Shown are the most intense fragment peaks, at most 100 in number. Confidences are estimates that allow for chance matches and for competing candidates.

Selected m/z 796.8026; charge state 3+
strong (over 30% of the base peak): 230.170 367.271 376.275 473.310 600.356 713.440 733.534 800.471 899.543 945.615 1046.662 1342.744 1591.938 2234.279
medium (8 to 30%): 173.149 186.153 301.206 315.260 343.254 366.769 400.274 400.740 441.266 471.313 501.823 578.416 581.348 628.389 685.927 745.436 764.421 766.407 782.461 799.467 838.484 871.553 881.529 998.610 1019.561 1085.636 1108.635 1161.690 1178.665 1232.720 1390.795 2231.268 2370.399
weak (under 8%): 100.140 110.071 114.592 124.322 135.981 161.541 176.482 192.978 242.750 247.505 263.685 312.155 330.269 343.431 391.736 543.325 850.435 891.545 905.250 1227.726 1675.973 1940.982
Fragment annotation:
- 230.170: whole tag
- 1046.662: y5
- 800.471: b5
- 600.356: b3
- 367.271: y2++
- 945.615: y4
- 899.543: b6
- 713.440: b4
- 733.534: y2
- 376.275: y1
- 473.310: y4++
- 1342.744: b11
- 343.254: b1
- 998.610: b7
- 1390.795: y9
- 782.461: b5-H2O
- 471.313: b2
- 881.529: b6-H2O
- 1161.690: y6
- 1232.720: y7
- 315.260: a1
- 838.484: y12++
- 1085.636: b8
- 745.436: y10++
- 581.348: y6++
- 1675.973: y12
- 1227.726: b10
Best match: [TMT6plex]-LQEISVVSAADTPDK[TMT6plex]K[TMT6plex] (99%)
Molecular formula: C97[13C]12H185N22[15N]3O33
Monoisotopic mass: 2387.3880 Da
Error: -0.9 ppm
Bond coverage: 14 of 15
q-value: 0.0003
Source protein: Arf-GAP with Rho-GAP domain, ANK repeat and PH domain-containing protein 3 (ARAP3, A0A8C0RAT6)
Measured neutral mass: 2387.386 Da
Order taken from the database: P13-D14

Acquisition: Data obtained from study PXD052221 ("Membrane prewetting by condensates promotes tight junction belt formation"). In terms of species, the sample is from Canis lupus familiaris. Sample details: strain: MDCK-II. Proteolysis: trypsin. The spectra were recorded on Orbitrap Fusion Lumos.